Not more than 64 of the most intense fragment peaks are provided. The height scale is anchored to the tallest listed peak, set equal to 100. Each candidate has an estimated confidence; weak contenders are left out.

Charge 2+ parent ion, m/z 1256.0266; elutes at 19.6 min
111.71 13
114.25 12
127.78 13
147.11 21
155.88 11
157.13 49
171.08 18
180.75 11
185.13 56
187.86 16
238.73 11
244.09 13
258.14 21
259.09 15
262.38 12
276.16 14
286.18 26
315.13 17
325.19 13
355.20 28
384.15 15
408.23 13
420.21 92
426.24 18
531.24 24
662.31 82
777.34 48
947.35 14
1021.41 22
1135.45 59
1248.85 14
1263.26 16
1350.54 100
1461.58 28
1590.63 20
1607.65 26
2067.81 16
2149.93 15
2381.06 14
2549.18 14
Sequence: ALTSADGASEEQSQNDEDNQGSEK selected as M+1
Conf.: 90%
Formula: C96H152N30O49
Calculated monoisotopic mass: 2509.0324 Da
Explained intensity: 75%
Backbone bonds with an ion: 11 of 23
Protein: Small ribosomal subunit protein mS27 (MRPS27, Q92552)
Protein's organism: Homo sapiens
Annotated peaks: 1350.54 (y(12)); 420.21 (y(4)); 662.31 (y(6)); 1135.45 (y(10)); 185.13 (b(2)); 157.13 (a(2)); 777.34 (y(7)); 1461.58 (y(13)-NH3); 355.20 (b(4)-H2O); 286.18 (b(3)); 1607.65 (y(14)); 531.24 (y(5)-NH3); 1021.41 (y(9)); 258.14 (y(2)-H2O); 147.11 (y(1)); 1590.63 (y(14)-NH3); 426.24 (b(5)-H2O); 315.13 (internal-ADGA); 259.09 (internal-EE); 276.16 (y(2)); 244.09 (internal-ADG)

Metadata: The sample is from Homo sapiens. The sample: material: T lymphocyte nuclei; extract: TiO2 phosphopeptide enrichment; silac mix: resting vs IL-2 stimulated 5 min. Proteins were cut into peptides with trypsin. The spectra were recorded with HCD fragmentation.